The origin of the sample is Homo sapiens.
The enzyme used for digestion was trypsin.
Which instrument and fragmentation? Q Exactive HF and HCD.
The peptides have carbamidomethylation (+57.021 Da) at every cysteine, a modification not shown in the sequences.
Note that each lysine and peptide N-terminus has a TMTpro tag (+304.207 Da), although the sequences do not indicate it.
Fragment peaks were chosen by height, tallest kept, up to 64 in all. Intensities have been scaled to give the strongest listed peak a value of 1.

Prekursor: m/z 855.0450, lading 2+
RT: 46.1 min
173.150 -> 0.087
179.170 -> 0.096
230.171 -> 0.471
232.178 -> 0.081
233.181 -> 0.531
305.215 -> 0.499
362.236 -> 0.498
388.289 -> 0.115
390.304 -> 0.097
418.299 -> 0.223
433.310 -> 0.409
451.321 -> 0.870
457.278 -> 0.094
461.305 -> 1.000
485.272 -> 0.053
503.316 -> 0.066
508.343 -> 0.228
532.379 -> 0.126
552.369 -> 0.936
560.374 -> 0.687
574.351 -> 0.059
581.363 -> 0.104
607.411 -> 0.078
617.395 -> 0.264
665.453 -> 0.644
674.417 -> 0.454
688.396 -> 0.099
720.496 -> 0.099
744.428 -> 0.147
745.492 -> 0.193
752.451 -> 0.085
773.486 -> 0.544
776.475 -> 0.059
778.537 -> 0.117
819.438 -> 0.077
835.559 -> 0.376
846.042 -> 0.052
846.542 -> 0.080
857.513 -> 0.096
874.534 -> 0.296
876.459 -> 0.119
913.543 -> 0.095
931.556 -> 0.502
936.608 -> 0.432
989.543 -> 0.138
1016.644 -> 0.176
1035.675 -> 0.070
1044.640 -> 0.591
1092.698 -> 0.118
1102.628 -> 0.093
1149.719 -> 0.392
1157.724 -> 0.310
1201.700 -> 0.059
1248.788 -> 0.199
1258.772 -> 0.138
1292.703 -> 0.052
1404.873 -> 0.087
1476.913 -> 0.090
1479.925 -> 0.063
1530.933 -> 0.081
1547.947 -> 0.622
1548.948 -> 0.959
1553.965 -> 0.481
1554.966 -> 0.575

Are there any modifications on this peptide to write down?
No reportable modification.

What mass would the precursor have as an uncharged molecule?
Mass (neutral) 1708.075 Da, computed as (m/z − 1.00728) × 2.

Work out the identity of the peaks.
intact tag (305.215) | b1 (362.236) | a2 (433.310) | y1 (451.321) | b2 (461.305) | a3 (532.379) | y2 (552.369) | b3 (560.374) | b4 (617.395) | y3 (665.453) | b5 (674.417) | a6 (745.492) | b6 (773.486) | y4 (778.537) | y5 (835.559) | precursor-H2O^2 (846.042) | a7 (846.542) | b7 (874.534) | b8-H2O (913.543) | b8 (931.556) | y6 (936.608) | a9 (1016.644) | y7 (1035.675) | b9 (1044.640) | y8 (1092.698) | y9 (1149.719) | b10 (1157.724) | y10 (1248.788) | b11 (1258.772)

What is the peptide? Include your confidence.
#1 GVVGGVTGIITK	99%

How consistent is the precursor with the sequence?
The deviation from the calculated m/z of 855.0445 is +0.6 ppm.

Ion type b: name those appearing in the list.
b1, b2, b3, b4, b5, b6, b7, b8, b9, b10 and b11.